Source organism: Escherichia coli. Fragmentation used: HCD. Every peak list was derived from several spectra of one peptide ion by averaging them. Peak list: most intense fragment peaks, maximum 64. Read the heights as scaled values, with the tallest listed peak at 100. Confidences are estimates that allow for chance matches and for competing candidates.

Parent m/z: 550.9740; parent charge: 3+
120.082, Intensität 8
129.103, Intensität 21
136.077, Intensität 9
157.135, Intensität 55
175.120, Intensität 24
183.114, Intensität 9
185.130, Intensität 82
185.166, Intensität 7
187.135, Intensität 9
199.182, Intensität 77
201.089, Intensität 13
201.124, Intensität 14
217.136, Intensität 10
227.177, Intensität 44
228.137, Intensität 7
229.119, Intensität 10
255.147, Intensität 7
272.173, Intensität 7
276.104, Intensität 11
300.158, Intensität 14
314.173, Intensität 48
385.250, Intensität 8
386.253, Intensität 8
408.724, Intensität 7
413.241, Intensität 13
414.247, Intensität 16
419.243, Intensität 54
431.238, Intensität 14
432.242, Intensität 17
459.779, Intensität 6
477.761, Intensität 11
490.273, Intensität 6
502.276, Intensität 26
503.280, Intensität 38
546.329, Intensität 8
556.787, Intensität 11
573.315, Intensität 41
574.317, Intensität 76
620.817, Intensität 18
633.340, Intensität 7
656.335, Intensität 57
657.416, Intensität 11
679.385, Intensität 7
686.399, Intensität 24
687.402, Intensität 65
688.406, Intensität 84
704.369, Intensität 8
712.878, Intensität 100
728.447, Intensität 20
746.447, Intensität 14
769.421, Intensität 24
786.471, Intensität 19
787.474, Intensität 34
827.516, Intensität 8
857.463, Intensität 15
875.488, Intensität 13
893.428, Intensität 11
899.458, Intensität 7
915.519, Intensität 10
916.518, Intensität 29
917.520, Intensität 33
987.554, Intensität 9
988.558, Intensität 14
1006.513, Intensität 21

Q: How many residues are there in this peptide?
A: 14 residues.

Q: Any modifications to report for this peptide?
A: No modification to report.

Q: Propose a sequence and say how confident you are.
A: LLLAQGRHEVDFPR
Conf.: 99%

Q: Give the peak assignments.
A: 120.082 [imm F], 175.120 [y1], 199.182 [a2], 227.177 [b2], 255.147 [y2-NH3], 272.173 [y2], 419.243 [y3], 556.787 [y9^2], 620.817 [y10^2], 633.340 [y5], 656.335 [y11^2], 704.369 [y12-NH3^2], 712.878 [y12^2], 769.421 [y13^2]